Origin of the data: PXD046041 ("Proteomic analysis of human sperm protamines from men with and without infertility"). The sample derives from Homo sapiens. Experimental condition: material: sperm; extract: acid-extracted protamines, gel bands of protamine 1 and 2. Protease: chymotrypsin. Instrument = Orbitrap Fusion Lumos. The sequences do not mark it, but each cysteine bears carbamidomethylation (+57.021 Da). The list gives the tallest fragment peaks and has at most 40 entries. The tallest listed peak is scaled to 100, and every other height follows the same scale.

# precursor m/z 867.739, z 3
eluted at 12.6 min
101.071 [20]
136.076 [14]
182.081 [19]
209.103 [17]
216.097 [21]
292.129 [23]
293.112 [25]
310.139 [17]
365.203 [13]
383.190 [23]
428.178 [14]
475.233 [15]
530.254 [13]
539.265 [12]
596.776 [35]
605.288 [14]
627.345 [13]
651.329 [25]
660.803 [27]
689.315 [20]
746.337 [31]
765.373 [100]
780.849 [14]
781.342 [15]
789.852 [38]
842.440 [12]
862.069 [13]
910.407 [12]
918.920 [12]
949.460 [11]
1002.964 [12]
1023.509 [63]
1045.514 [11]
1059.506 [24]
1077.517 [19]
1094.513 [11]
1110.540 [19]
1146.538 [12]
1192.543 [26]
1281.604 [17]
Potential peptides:
1. AHRGTQNPSQDQGNSPSGKGISSQY: 99%
Molecular formula: C105H165N37O41
Bonds covered: 16 of 24
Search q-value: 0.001
From protein: Semenogelin-1 (SEMG1, P04279)
Protein positions: 135-159
Taxon: Homo sapiens
Peptide ends: one end was not made by the enzyme
Order taken from the database: A1-H2, G4-Q6, P8-S9, P16-G18, K19-G20
Annotated peaks: 101.071 = imm. Q, 136.076 = imm. Y, 182.081 = y1, 209.103 = b2, 216.097 = int. SQ, 292.129 = y2-18, 293.112 = y2-17, 310.139 = y2, 365.203 = b3, 383.190 = b7(2+), 428.178 = int. PSQD, 475.233 = b9(2+), 530.254 = b10-18(2+), 539.265 = b10(2+), 596.776 = b11(2+), 651.329 = b6, 660.803 = b12(2+), 689.315 = b13(2+), 746.337 = b14(2+), 765.373 = b7, 780.849 = b15-18(2+), 781.342 = b15-17(2+), 789.852 = b15(2+), 862.069 = precursor-17(3+), 910.407 = b18(2+), 918.920 = y18(2+), 949.460 = b9, 1002.964 = b20(2+), 1023.509 = y10, 1059.506 = b21(2+), 1077.517 = b10, 1094.513 = b22-17(2+), 1110.540 = y11, 1146.538 = b23(2+), 1192.543 = b11, 1281.604 = y13